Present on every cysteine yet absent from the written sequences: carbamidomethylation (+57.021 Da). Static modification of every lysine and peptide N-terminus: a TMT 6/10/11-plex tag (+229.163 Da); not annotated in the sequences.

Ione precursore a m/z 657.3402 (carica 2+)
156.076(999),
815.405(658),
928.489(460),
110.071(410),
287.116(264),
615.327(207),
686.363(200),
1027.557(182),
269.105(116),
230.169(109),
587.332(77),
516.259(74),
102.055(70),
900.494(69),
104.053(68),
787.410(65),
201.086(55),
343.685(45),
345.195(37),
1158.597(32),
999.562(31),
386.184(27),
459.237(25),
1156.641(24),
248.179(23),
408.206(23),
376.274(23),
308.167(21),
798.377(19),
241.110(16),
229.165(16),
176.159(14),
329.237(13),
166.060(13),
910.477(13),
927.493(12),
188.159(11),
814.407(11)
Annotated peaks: y(1) +H at 156.076, y(2) +M at 287.116, y(3) +V at 386.184, b(1) +D at 345.195, b(2) +N at 459.237, b(3) +G at 516.259, b(4) +V at 615.327, b(5) +A at 686.363, b(6) +E at 815.405, b(7) +L at 928.489, b(8) +V at 1027.557, b(9) +M at 1158.597, y(2)-H2O at 269.105, b(6)-NH3 at 798.377, b(7)-H2O at 910.477, a(4) at 587.332, a(6) at 787.410, a(7) at 900.494, a(8) at 999.562, int(AE) at 201.086, imm(E) at 102.055, imm(M) at 104.053, imm(H) at 110.071, tag ion at 230.169
Candidate peptides: {"DNGVAELVMH": "almost certain"}
Modified residues: only the fixed ones; Monoisotopic mass: 1312.6648 Da; Matched intensity: 94%; Bond coverage: 9 of 9; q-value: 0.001; Species: Nematostella vectensis; Neutral mass: 1312.666 Da; Residues the ladder does not order: none

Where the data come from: Source organism: Nematostella vectensis. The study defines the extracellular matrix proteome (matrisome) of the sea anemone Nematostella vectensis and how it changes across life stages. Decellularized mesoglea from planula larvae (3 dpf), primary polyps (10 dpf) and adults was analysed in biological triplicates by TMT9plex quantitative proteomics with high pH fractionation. Conditions of this sample: material: decellularized mesoglea (extracellular matrix). The peptides result from digestion with trypsin. Which instrument? Q Exactive.